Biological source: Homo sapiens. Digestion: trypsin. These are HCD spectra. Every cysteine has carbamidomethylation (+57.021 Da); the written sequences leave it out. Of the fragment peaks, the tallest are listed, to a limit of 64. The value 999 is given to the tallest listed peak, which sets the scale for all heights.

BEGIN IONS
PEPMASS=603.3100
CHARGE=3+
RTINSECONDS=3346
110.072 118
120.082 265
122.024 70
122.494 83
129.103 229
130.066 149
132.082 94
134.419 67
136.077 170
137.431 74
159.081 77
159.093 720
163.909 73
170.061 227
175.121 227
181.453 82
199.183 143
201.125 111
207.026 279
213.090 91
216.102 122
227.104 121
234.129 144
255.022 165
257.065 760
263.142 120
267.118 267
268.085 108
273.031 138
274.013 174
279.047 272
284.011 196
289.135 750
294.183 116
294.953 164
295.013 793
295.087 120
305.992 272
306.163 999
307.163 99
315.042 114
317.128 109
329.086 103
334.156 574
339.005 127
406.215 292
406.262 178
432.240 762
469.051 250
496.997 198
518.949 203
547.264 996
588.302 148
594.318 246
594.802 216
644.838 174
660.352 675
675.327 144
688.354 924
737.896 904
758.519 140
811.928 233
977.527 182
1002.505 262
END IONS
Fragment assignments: 175.121 (y1 +R), 432.240 (y3 +AW), 547.264 (y4 +N[+0.9840]), 660.352 (y5 +L), 1002.505 (y8 +DNL), 594.318 (y10++ +GK), 644.838 (y11++ +T), 688.354 (y12++ +S), 737.896 (y13++ +V), 334.156 (b2 +WF), 306.163 (a2), 120.082 (imm. F), 159.093 (imm. W)
First choice: WFVSTGKDNLLN[+0.9840]AWR - very likely, 90%
Modified residues: deamidation on N12 | Molecular formula: C84H122N22O23 | Precursor mass error: +1.6 ppm | Bond coverage: 9 of 14 | Precursor neutral mass: 1806.908 Da | Order not shown by the fragments: W1-F2, G6-K7, D8-L10, A13-W14